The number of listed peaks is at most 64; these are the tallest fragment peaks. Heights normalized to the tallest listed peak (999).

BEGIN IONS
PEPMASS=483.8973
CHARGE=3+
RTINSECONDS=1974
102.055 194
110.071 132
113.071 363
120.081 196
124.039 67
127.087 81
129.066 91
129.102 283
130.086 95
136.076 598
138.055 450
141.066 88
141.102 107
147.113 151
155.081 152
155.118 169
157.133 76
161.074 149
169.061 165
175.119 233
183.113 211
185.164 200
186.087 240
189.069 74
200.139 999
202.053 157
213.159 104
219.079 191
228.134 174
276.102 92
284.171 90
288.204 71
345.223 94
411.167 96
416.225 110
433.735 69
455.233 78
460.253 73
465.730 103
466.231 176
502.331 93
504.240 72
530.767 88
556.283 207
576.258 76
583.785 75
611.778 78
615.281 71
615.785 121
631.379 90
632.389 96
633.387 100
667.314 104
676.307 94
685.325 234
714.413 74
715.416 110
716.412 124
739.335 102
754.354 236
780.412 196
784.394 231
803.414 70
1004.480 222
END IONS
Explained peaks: y1 = 147.11, y2 = 284.17, y4 = 455.23, y5 = 556.28, y6 = 685.33, y7 = 784.39, y9 = 1004.48, y10(2+) = 576.26, y11(2+) = 611.78, b2 = 228.13, y1-18 = 129.10, y1-17 = 130.09, y6-18 = 667.31, a2 = 200.14, AM(+15.99)G internal = 276.10, imm E = 102.06, imm H = 110.07, imm Y = 136.08
Best match: NIAM(+15.99)GYVETGNHK
Certainty: 99%
PTMs: oxidation on M4 | Elemental formula: C61H96N18O21S | Calculated mass: 1448.6718 Da | Precursor mass error: -1.2 ppm | Explained intensity: 40% | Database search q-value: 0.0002 | Protein's organism: Marchantia polymorpha | Precursor neutral mass: 1448.670 Da | Stretches of unproven order: N1-I2, G5-Y6, G10-N11

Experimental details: The analysed material came from Marchantia polymorpha. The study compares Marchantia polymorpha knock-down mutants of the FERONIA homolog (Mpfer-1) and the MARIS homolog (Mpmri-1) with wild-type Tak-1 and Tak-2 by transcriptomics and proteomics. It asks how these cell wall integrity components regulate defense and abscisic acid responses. Sample details: run type: fraction series; material: thallus with rhizoids; pooled conditions: Tak-1, Tak-2, Mpfer-1, Mpmri-1; extract: strong cation exchange fractionation; fraction: SCX fraction 6. Cleavage enzyme: trypsin. Instrument: Q Exactive Plus; fragmentation: HCD.